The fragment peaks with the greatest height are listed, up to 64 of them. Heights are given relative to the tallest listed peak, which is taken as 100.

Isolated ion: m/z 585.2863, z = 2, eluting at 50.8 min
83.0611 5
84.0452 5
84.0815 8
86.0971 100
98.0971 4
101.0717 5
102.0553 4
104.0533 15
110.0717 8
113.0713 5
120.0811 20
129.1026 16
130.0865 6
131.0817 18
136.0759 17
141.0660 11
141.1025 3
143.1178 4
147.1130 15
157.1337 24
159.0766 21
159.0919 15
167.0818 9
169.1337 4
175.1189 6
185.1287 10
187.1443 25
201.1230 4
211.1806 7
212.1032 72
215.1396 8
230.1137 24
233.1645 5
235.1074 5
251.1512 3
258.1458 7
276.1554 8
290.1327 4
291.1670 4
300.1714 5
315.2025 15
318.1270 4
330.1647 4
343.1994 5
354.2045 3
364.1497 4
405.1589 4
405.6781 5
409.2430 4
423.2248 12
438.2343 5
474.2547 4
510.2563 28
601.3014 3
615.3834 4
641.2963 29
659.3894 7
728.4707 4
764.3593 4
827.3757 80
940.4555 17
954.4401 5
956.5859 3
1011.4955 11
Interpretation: ASAIWMSFEK - 0.99
Mods: none
Chemical formula: C54H80N12O15S
Precursor mass error: -0.5 ppm
Explained intensity: 78%
From protein: Signal peptidase I (lepB, A0A6L9JRV7)
Protein's organism: Photorhabdus laumondii
Measured neutral mass: 1168.558 Da
Residues whose order the peaks leave open: A1-S2
Labelled peaks:
147.11,y(1)
276.16,y(2)
423.22,y(3)
510.26,y(4)
641.30,y(5)
827.38,y(6)
940.46,y(7)
1011.50,y(8)
159.08,b(2)
230.11,b(3)
343.20,b(4)
129.10,y(1)-H2O
130.09,y(1)-NH3
258.15,y(2)-H2O
405.68,y(6)-NH3(2+)
141.07,b(2)-H2O
212.10,b(3)-H2O
131.08,a(2)
315.20,a(4)
157.13,int. AI-CO
185.13,int. AI
235.11,int. SF
290.13,int. WM-CO
300.17,int. IW
318.13,int. WM
364.15,int. SFE
405.16,int. WMS
84.05,imm(E-H2O)
84.08,imm(K-NH3)
86.10,imm(L/I)
102.06,imm(E)
104.05,imm(M)
120.08,imm(F)
159.09,imm(W)
Apparently also in the isolation window: LTDILAVGLQK [z=2] - b(2) 215.14, b(3) 330.16, y(6) 615.38, y(7) 728.47, y(9) 956.59

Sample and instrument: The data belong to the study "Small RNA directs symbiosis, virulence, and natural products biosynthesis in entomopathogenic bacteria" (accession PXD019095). Sample species: Photorhabdus laumondii. The peptides come from proteins digested with trypsin. Recorded on Q Exactive.